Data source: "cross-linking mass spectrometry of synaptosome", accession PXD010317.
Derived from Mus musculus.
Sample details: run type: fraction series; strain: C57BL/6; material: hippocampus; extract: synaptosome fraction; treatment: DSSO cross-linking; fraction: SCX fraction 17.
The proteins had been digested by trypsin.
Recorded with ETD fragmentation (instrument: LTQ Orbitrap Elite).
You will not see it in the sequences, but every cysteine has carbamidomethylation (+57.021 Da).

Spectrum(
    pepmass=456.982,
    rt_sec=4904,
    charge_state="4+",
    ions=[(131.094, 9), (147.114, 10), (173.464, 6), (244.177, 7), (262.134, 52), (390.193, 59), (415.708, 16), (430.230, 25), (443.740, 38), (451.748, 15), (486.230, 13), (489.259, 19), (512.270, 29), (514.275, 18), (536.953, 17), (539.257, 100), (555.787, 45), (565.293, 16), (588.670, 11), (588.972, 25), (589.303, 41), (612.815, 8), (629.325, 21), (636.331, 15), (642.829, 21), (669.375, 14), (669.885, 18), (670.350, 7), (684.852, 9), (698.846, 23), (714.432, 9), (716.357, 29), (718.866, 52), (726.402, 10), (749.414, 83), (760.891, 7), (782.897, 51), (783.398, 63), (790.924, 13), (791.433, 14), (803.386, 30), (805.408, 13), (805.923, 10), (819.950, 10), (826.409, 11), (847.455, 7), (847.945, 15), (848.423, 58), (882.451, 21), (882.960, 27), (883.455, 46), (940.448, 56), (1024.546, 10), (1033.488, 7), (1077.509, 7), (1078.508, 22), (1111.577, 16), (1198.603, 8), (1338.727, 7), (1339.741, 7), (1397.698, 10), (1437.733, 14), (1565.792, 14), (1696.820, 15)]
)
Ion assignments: 147.114 y1 +K | 131.094 z1 +K | 262.134 z2 +M | 390.193 z3 +Q | 489.259 z4 +V | 636.331 z5 +F | 749.414 z6 +L | 443.740 z7 2+ +H | 512.270 z8 2+ +H | 555.787 z9 2+ +S | 698.846 z12 2+ +QAS | 565.293 z15 3+ +TPV | 430.230 c4 | 629.325 c6 +QA | 716.357 c7 +S | 803.386 c8 +S | 940.448 c9 +H | 1077.509 c10 +H | 539.257 c10 2+ | 718.866 c13 2+ +LFV | 782.897 c14 2+ +Q | 848.423 c15 2+ +M | 1024.546 z8+H | 1111.577 z9+H | 1198.603 z10+H | 1397.698 z12+H | 783.398 c14 2+ isotope
Interpretation: DTPVQASSHHLFVQMK
Posterior probability: 0.99
Modifications: none | Chemical formula: C80H125N23O24S | Matched intensity: 63% | Bond coverage: 12 of 15 | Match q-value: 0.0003 | Protein's organism: Mus musculus | Observed mass: 1823.899 Da